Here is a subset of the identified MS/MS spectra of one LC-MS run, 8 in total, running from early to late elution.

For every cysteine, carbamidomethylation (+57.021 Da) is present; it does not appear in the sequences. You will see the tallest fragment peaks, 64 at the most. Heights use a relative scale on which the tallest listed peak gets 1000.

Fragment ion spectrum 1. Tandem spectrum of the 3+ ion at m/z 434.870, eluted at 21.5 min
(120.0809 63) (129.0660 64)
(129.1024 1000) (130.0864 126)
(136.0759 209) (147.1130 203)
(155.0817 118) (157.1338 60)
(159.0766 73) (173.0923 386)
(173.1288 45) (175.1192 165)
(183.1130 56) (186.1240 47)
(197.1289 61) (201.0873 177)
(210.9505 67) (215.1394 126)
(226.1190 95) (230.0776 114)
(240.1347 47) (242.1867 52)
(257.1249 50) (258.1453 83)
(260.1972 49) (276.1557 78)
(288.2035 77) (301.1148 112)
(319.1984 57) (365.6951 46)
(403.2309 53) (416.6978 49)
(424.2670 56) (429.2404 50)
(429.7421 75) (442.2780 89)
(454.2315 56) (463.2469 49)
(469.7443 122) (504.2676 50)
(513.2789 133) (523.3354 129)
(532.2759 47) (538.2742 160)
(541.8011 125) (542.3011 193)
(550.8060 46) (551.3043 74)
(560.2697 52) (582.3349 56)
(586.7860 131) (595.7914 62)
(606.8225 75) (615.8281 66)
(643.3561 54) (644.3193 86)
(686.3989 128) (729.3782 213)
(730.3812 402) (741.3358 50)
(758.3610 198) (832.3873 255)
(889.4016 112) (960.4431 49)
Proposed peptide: INDAMNMGHTAK - 90%
PTMs: none | Cleavages seen: 7 of 11 | Source protein: Ubiquinone biosynthesis protein (Coq9, A0A9J7K6E0) | Precursor neutral mass: 1301.588 Da
Peak identities: 129.1024 (y(1)-H2O); 130.0864 (y(1)-NH3); 147.1130 (y(1)); 319.1984 (y(3)); 513.2789 (y(5)); 644.3193 (y(6)); 741.3358 (y(7)-NH3); 758.3610 (y(7)); 889.4016 (y(8)); 960.4431 (y(9))
Further peaks fit a co-eluting peptide: RPAVVYIGSAGKPHER, 4+, precursor 435.00. Ions: 175.1192 (y(1)); 424.2670 (b(4)); 523.3354 (b(5)); 538.2742 (y(4)); 686.3989 (b(6))

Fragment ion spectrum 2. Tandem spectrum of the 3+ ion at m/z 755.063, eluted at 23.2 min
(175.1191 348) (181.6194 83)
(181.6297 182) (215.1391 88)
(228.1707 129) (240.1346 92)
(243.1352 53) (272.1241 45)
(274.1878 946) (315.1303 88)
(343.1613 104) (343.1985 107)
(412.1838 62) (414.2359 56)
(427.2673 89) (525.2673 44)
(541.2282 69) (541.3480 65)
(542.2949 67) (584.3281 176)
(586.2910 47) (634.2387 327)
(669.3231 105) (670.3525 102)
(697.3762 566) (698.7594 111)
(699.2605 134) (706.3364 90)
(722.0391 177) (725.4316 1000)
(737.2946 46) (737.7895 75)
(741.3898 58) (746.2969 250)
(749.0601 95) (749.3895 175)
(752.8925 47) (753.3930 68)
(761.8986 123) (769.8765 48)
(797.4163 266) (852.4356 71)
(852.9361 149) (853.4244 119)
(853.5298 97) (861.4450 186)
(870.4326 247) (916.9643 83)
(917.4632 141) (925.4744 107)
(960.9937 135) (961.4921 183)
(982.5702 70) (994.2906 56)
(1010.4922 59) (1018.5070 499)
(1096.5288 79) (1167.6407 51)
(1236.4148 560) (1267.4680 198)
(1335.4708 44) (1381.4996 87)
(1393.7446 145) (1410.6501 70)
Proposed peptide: VKDAQQAEPEGQEKPSPAVVR - 99%
PTMs: none | Cleavages seen: 15 of 20 | Source protein: Protein PRRC2C isoform X2 (Prrc2c, A0A9J7JSD1) | Precursor neutral mass: 2262.167 Da
Peak identities: 175.1191 (y(1)); 228.1707 (b(2)); 274.1878 (y(2)); 315.1303 (int DAQ); 343.1985 (b(3)); 412.1838 (int PEGQ); 414.2359 (b(4)); 427.2673 (y(8)++); 525.2673 (b(5)-NH3); 541.2282 (int PEGQE); 541.3480 (y(5)); 542.2949 (b(5)); 584.3281 (y(11)++); 669.3231 (int PEGQEK); 670.3525 (b(6)); 697.3762 (y(13)++); 722.0391 (y(20)+++); 725.4316 (y(7)); 741.3898 (b(7)); 749.0601 (p-H2O+++); 749.3895 (p-NH3+++); 752.8925 (y(14)-H2O++); 753.3930 (y(14)-H2O++ isotope); 761.8986 (y(14)++); 769.8765 (b(14)++); 797.4163 (y(15)++); 852.9361 (y(16)-NH3++); 853.5298 (y(8)); 861.4450 (y(16)++); 870.4326 (b(8)); 916.9643 (y(17)-NH3++); 917.4632 (y(17)-NH3++ isotope); 925.4744 (y(17)++); 960.9937 (y(18)++); 961.4921 (y(18)++ isotope); 982.5702 (y(9)); 1018.5070 (y(19)++); 1096.5288 (b(10)); 1167.6407 (y(11)); 1393.7446 (y(13)); 1410.6501 (b(13))

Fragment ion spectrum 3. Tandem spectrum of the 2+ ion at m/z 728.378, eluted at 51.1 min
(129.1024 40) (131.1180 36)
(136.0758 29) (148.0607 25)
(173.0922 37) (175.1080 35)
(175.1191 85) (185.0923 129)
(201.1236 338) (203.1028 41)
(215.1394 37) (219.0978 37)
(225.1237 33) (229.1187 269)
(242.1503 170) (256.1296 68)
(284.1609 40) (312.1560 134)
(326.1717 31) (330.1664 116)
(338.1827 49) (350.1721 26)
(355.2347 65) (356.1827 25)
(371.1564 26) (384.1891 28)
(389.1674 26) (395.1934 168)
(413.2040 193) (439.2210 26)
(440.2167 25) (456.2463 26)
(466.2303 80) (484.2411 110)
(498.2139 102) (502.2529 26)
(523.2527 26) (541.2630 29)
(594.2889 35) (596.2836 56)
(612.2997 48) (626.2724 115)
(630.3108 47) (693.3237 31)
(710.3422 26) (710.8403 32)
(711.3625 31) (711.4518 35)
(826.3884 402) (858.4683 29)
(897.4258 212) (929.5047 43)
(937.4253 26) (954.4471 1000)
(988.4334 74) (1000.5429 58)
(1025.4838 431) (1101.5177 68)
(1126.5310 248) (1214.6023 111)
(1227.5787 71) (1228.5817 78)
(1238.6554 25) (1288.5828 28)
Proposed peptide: LQLLSRPQDGEAE - 90%
PTMs: none | Cleavages seen: 6 of 12 | Source protein: Nurim (Nrm, G3HQQ1) | Precursor neutral mass: 1454.741 Da
Peak identities: 148.0607 (y(1)); 219.0978 (y(2)); 225.1237 (b(2)-NH3); 242.1503 (b(2)); 355.2347 (b(3)); 711.4518 (b(6)); 988.4334 (y(9)); 1101.5177 (y(10)); 1214.6023 (y(11))

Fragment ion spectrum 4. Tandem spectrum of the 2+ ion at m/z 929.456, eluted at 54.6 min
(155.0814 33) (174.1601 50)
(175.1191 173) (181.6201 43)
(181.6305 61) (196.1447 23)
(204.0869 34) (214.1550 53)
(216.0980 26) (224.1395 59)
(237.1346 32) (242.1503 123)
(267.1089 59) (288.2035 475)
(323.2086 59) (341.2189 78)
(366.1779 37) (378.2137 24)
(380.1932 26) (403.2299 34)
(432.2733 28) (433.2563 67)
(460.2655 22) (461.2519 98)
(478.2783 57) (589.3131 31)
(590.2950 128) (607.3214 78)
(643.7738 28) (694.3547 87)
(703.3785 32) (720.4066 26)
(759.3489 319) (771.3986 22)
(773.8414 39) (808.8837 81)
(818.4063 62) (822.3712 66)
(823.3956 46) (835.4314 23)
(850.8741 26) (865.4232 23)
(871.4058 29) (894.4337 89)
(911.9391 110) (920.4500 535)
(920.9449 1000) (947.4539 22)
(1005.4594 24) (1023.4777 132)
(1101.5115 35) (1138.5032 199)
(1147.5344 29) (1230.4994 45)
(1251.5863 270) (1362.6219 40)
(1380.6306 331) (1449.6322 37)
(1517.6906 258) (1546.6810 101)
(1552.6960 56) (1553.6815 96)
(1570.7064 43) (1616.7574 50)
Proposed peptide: QLVHELDEAEYQDIR - 99%
PTMs: none | Cleavages seen: 13 of 14 | Source protein: Proteasome activator complex subunit 1 (Psme1, A0A3L7GR72) | Precursor neutral mass: 1856.897 Da
Peak identities: 175.1191 (y(1)); 214.1550 (a(2)); 224.1395 (b(2)-H2O); 237.1346 (int VH); 242.1503 (b(2)); 267.1089 (int HE); 288.2035 (y(2)); 323.2086 (b(3)-H2O); 341.2189 (b(3)); 366.1779 (int VHE); 380.1932 (int HEL); 403.2299 (y(3)); 460.2655 (b(4)-H2O); 461.2519 (b(4)-NH3); 478.2783 (b(4)); 589.3131 (b(5)-H2O); 590.2950 (b(5)-NH3); 607.3214 (b(5)); 694.3547 (y(5)); 703.3785 (b(6)-NH3); 720.4066 (b(6)); 759.3489 (y(12)++); 808.8837 (y(13)++); 818.4063 (b(7)-NH3); 823.3956 (y(6)); 835.4314 (b(7)); 865.4232 (y(14)++); 894.4337 (y(7)); 920.4500 (p-H2O++); 920.9449 (p-NH3++); 947.4539 (b(8)-NH3); 1005.4594 (y(8)-H2O); 1023.4777 (y(8)); 1138.5032 (y(9)); 1147.5344 (b(10)-NH3); 1251.5863 (y(10)); 1362.6219 (y(11)-H2O); 1380.6306 (y(11)); 1517.6906 (y(12)); 1552.6960 (b(13)-H2O); 1553.6815 (b(13)-NH3); 1570.7064 (b(13)); 1616.7574 (y(13))

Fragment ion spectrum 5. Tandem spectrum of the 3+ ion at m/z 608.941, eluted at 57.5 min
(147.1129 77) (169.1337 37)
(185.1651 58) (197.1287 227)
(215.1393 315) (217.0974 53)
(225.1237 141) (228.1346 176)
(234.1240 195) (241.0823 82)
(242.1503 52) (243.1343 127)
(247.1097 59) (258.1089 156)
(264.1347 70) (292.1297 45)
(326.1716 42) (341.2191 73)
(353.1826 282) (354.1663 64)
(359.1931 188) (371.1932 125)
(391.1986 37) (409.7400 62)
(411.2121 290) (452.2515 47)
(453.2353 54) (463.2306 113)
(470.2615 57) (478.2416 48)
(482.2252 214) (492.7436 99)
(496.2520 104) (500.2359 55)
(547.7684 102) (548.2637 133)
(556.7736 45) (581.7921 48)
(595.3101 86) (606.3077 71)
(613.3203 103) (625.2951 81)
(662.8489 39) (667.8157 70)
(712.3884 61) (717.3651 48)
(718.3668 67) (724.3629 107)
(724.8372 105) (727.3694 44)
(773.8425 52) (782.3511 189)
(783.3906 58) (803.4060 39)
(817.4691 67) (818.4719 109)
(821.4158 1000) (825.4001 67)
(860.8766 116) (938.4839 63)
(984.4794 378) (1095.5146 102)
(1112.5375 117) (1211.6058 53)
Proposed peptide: NFDNGDSHLDSSEFLK - 90%
PTMs: none | Cleavages seen: 7 of 15 | Precursor neutral mass: 1823.801 Da
Peak identities: 147.1129 (y(1)); 234.1240 (a(2)); 581.7921 (y(10)++); 667.8157 (y(12)++); 724.8372 (y(13)++); 773.8425 (y(14)-NH3++); 782.3511 (y(14)++); 825.4001 (y(7)); 938.4839 (y(8))
Further peaks fit a co-eluting peptide: ELQELVQYPVEHPDK, 3+, precursor 608.65. Ions: 243.1343 (b(2)); 359.1931 (y(3)); 371.1932 (b(3)); 496.2520 (y(4)); 500.2359 (b(4)); 613.3203 (b(5)); 625.2951 (y(5)); 712.3884 (b(6)); 724.3629 (y(6)); 821.4158 (y(7)); 984.4794 (y(8)); 1112.5375 (y(9)); 1211.6058 (y(10))

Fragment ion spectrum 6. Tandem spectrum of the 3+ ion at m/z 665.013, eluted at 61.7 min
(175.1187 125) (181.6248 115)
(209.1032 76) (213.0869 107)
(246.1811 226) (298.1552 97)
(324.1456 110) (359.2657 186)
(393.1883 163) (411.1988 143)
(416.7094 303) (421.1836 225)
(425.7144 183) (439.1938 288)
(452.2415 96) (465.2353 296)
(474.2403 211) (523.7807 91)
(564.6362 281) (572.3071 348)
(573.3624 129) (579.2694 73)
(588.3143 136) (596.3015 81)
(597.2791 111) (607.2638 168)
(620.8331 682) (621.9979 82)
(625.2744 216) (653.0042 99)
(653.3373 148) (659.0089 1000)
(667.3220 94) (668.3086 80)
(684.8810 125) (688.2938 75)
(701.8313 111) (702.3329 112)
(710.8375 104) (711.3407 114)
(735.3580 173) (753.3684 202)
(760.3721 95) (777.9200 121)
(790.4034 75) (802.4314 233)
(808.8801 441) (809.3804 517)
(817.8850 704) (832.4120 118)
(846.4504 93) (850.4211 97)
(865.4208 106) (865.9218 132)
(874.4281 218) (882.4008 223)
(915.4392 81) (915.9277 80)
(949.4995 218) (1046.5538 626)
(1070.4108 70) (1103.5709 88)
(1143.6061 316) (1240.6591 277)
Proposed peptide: ETAHWKPPPFNDVDIVK - 99%
PTMs: none | Cleavages seen: 14 of 16 | Precursor neutral mass: 1992.017 Da
Peak identities: 209.1032 (int AH); 213.0869 (b(2)-H2O); 246.1811 (y(2)); 324.1456 (int HW); 359.2657 (y(3)); 411.1988 (a(4)); 416.7094 (b(7)-H2O++); 421.1836 (b(4)-H2O); 425.7144 (b(7)++); 439.1938 (b(4)); 452.2415 (int HWK); 465.2353 (b(8)-H2O++); 474.2403 (b(8)++); 523.7807 (y(9)++); 564.6362 (y(14)+++); 572.3071 (y(10)++); 573.3624 (y(5)); 588.3143 (y(15)+++); 596.3015 (b(10)++); 597.2791 (a(5)); 607.2638 (b(5)-H2O); 620.8331 (y(11)++); 621.9979 (y(16)+++); 625.2744 (b(5)); 659.0089 (p-H2O+++); 668.3086 (int PPPFND); 684.8810 (y(12)++); 688.2938 (int PFNDVD); 701.8313 (b(12)-H2O++); 702.3329 (b(12)-H2O++ isotope); 710.8375 (b(12)++); 711.3407 (b(12)++ isotope); 735.3580 (b(6)-H2O); 753.3684 (b(6)); 760.3721 (b(13)++); 777.9200 (y(13)++); 802.4314 (y(7)); 808.8801 (b(14)-H2O++); 809.3804 (b(14)-H2O++ isotope); 817.8850 (b(14)++); 832.4120 (b(7)-H2O); 846.4504 (y(14)++); 850.4211 (b(7)); 865.4208 (b(15)-H2O++); 865.9218 (b(15)-NH3++); 874.4281 (b(15)++); 915.4392 (b(16)-NH3++); 949.4995 (y(8)); 1046.5538 (y(9)); 1143.6061 (y(10)); 1240.6591 (y(11))

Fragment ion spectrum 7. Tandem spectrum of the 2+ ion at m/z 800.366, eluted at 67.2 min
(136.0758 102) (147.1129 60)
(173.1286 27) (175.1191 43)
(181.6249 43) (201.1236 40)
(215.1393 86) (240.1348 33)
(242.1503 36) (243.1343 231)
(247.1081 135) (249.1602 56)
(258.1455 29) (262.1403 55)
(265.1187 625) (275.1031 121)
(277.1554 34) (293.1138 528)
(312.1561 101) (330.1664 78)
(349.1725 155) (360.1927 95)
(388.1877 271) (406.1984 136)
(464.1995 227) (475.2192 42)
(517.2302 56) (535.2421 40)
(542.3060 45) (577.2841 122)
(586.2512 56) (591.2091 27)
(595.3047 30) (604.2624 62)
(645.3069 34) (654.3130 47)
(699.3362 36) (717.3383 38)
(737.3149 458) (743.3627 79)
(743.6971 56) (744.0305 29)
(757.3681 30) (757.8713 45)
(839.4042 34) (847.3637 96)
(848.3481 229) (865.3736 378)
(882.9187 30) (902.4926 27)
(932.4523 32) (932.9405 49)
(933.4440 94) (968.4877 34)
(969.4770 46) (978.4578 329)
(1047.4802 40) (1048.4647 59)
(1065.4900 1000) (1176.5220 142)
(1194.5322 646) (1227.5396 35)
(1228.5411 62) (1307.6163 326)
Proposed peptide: EYLESLQCLDSDK - 99%
PTMs: only the fixed ones | Cleavages seen: 11 of 12 | Precursor neutral mass: 1598.717 Da
Peak identities: 136.0758 (imm Y); 147.1129 (y(1)); 173.1286 (int SL-CO); 201.1236 (int SL); 215.1393 (int LE-CO); 242.1503 (int LQ); 243.1343 (int LE); 249.1602 (int YL-CO); 262.1403 (y(2)); 265.1187 (a(2)); 275.1031 (b(2)-H2O); 277.1554 (int YL); 293.1138 (b(2)); 312.1561 (int LES-H2O); 330.1664 (int LES); 349.1725 (y(3)); 388.1877 (b(3)-H2O); 406.1984 (b(3)); 464.1995 (y(4)); 517.2302 (b(4)-H2O); 535.2421 (b(4)); 577.2841 (y(5)); 604.2624 (b(5)-H2O); 645.3069 (y(11)-H2O++); 654.3130 (y(11)++); 737.3149 (y(6)); 847.3637 (y(7)-H2O); 848.3481 (y(7)-NH3); 865.3736 (y(7)); 978.4578 (y(8)); 1047.4802 (y(9)-H2O); 1048.4647 (y(9)-NH3); 1065.4900 (y(9)); 1176.5220 (y(10)-H2O); 1194.5322 (y(10)); 1307.6163 (y(11))

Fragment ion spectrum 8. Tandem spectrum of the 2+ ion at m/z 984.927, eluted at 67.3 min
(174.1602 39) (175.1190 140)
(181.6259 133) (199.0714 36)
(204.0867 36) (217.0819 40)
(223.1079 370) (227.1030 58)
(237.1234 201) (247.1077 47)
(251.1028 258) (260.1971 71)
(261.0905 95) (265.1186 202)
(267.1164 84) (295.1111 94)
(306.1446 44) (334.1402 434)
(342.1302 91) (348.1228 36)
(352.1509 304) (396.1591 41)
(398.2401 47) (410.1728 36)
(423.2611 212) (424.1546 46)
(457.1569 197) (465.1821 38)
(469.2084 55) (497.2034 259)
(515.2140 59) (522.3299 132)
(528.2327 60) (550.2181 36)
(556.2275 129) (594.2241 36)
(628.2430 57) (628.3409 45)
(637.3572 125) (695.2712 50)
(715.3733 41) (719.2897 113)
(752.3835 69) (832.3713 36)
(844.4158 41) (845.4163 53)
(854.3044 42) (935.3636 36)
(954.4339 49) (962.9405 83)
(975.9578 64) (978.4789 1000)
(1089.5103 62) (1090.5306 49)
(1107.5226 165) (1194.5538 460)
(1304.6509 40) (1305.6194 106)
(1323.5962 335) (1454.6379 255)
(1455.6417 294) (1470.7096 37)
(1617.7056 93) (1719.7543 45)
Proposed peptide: SYTYMESEPEDDVYLK - 99%
PTMs: none | Cleavages seen: 12 of 15 | Precursor neutral mass: 1967.839 Da
Peak identities: 199.0714 (int ES-H2O); 217.0819 (int ES); 223.1079 (a(2)); 227.1030 (int EP); 237.1234 (int YT-CO); 247.1077 (int YT-H2O); 251.1028 (b(2)); 260.1971 (y(2)); 261.0905 (int ME); 265.1186 (int YT); 267.1164 (int YM-CO); 295.1111 (int YM); 334.1402 (b(3)-H2O); 342.1302 (int PED); 348.1228 (int MES); 352.1509 (b(3)); 396.1591 (int TYM); 423.2611 (y(3)); 424.1546 (int YME); 457.1569 (int PEDD); 497.2034 (b(4)-H2O); 515.2140 (b(4)); 522.3299 (y(4)); 556.2275 (int PEDDV); 628.2430 (b(5)-H2O); 637.3572 (y(5)); 719.2897 (int PEDDVY); 752.3835 (y(6)); 978.4789 (y(8)); 1089.5103 (y(9)-H2O); 1107.5226 (y(9)); 1194.5538 (y(10)); 1323.5962 (y(11)); 1454.6379 (y(12)); 1455.6417 (y(12) isotope); 1617.7056 (y(13))

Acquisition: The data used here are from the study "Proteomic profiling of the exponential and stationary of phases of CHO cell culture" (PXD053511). The sample is from Cricetulus griseus. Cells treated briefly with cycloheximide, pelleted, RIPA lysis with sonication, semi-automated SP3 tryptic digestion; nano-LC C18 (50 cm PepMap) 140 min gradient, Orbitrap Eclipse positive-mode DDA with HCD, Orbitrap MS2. The sample: strain: CHO-K1GS (non-antibody producing); material: cell pellet; medium: CD FortiCHO with 4 mM L-glutamine; treatment: cycloheximide before harvest; dose: 100 µg/ml for 5 min; time: 96 h (exponential phase). Proteins were proteolysed with trypsin. Acquisition details: instrument Orbitrap Eclipse, fragmentation HCD.